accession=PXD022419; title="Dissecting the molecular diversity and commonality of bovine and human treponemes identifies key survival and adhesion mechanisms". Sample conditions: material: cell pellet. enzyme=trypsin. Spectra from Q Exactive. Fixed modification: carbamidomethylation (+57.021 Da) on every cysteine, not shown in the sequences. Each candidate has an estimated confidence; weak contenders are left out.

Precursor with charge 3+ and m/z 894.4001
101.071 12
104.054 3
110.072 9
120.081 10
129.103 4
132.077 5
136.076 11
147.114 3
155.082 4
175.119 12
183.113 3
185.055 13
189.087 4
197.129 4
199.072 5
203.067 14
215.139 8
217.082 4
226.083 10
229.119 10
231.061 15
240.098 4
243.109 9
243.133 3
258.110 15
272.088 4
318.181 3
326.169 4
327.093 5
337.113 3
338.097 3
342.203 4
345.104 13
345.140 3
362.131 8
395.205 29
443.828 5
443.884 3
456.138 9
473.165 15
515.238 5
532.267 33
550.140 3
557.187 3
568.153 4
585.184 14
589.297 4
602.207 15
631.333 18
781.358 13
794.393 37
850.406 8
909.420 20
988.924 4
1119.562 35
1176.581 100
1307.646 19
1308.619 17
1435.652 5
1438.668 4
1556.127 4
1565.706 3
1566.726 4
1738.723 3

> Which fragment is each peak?
- 175.119: y1 +R
- 395.205: y3 +GY
- 532.267: y4 +H
- 631.333: y5 +V
- 794.393: y6 +Y
- 909.420: y7 +D
- 1119.562: y9 +PL
- 1176.581: y10 +G
- 231.061: b2 +DD
- 345.104: b3 +N
- 473.165: b4 +Q
- 602.207: b5 +E
- 515.238: y4-NH3
- 327.093: b3-H2O
- 456.138: b4-NH3
- 585.184: b5-NH3
- 203.067: a2
- 155.082: internal GP
- 189.087: internal SE-CO
- 199.072: internal SE-H2O
- 215.139: internal EI-CO
- 217.082: internal SE
- 229.119: internal LD
- 240.098: internal QE-H2O
- 243.109: internal NQ
- 243.133: internal EI
- 258.110: internal QE
- 326.169: internal PLD
- 342.203: internal ILD
- 345.140: internal SEQ
- 101.071: immonium Q
- 104.054: immonium M
- 110.072: immonium H
- 136.076: immonium Y

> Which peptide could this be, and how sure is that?
DDNQEILDSSEQMGPLDYVHGYR, secure, 99%

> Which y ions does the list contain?
y1, y3, y4, y5, y6, y7, y9 and y10.